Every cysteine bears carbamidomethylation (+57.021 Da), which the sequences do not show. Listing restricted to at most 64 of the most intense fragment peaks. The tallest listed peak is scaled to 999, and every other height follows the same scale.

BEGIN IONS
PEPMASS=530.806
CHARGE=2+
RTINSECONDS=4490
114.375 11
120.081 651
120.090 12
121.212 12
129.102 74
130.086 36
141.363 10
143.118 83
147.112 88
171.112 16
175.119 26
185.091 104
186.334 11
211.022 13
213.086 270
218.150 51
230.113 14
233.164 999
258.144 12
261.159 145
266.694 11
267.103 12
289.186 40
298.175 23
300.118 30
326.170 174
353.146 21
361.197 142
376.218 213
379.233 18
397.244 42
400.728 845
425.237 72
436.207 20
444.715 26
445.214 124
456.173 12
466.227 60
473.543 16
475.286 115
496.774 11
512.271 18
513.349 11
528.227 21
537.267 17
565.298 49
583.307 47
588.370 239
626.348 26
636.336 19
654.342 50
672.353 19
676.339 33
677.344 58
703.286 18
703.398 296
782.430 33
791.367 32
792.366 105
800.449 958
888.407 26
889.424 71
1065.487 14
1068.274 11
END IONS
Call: FIPDLVSAAK 99%
Formula: C50H81N11O14
Calculated mass: 1059.5964 Da
Matched intensity: 80%
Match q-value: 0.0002
Neutral mass: 1059.597 Da
Stretches of unproven order: F1-I2
Annotation:
- 120.081: immonium F
- 129.102: y1-H2O
- 130.086: y1-NH3
- 147.112: y1
- 185.091: internal PD-CO
- 213.086: internal PD
- 218.150: y2
- 230.113: internal SAA
- 233.164: a2
- 258.144: internal VSA
- 261.159: b2
- 289.186: y3
- 326.170: internal IPD
- 376.218: y4
- 400.728: y8 2+
- 425.237: internal PDLV
- 475.286: y5
- 512.271: internal PDLVS
- 583.307: internal PDLVSA
- 588.370: y6
- 703.398: y7
- 800.449: y8

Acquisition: In terms of species, the sample is from Marchantia polymorpha. Sample conditions: run type: fraction series; material: thallus with rhizoids; pooled conditions: Tak-1, Tak-2, Mpfer-1, Mpmri-1; extract: strong cation exchange fractionation; fraction: SCX fraction 6. The digestion used trypsin. Peptides were fragmented with HCD and the spectra were recorded on Q Exactive Plus.